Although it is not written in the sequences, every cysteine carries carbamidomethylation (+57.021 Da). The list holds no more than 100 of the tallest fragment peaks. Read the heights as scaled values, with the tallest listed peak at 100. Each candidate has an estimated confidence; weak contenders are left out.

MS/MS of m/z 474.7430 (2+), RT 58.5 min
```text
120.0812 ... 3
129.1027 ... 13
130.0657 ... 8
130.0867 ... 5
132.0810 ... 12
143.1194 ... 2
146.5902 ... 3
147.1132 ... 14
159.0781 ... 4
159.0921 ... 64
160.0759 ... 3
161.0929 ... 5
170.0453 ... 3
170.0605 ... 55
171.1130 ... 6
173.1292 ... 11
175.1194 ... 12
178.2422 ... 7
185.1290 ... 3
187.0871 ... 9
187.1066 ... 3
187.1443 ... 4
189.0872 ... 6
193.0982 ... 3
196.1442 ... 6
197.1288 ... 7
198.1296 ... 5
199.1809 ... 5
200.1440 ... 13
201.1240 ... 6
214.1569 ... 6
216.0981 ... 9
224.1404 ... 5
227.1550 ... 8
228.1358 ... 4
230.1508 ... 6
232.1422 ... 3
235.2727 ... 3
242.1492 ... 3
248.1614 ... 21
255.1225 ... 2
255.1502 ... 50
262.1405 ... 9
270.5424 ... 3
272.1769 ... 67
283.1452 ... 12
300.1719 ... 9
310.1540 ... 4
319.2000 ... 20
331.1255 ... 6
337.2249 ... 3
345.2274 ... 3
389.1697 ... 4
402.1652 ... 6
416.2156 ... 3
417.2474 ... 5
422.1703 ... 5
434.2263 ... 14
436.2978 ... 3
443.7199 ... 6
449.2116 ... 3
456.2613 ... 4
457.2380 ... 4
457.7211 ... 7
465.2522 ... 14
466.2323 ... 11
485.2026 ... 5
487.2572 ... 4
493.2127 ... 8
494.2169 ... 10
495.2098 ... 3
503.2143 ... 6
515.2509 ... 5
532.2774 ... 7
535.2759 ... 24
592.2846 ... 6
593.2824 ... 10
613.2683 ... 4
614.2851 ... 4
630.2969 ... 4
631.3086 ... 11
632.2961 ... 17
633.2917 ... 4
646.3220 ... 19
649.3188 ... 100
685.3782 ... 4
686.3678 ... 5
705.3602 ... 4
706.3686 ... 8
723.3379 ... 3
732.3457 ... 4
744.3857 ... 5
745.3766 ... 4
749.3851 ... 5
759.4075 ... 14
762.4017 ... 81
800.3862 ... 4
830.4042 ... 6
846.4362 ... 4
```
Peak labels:
129.1027: y1-H2O
130.0867: y1-NH3
147.1132: y1
159.0921: Imm-W
216.0981: NT internal
228.1358: LN internal
230.1508: y2-H2O
248.1614: y2
272.1769: a2
300.1719: b2
319.2000: y3
331.1255: NTN(+0.98) internal
389.1697: TN(+0.98)AT internal
402.1652: NTN(+0.98)A internal
416.2156: y4-H2O
434.2263: y4
466.2323: p-NH3^2+
535.2759: y5
613.2683: b5-NH3
630.2969: b5
631.3086: y6-H2O
632.2961: y6-NH3
649.3188: y6
744.3857: y7-H2O
745.3766: y7-NH3
762.4017: y7
Matches:
1. WLNTN(+0.98)ATK [99%]
Modified residues: deamidation on N5 | Molecular formula: C42H65N11O14 | Calculated mass: 947.4712 Da | Precursor error: +0.2 ppm | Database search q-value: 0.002 | Species: Caenorhabditis elegans | Measured neutral mass: 947.471 Da

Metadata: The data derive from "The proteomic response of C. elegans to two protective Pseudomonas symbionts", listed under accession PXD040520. organism=Caenorhabditis elegans. Conditions of this sample: material: whole body; genotype: wild type; treatment: Pseudomonas lurida MYb11; time: 12 h post L4 (young adult); medium: peptone-free medium plates. The digestion used trypsin. Which instrument and fragmentation? Orbitrap Fusion Lumos and HCD.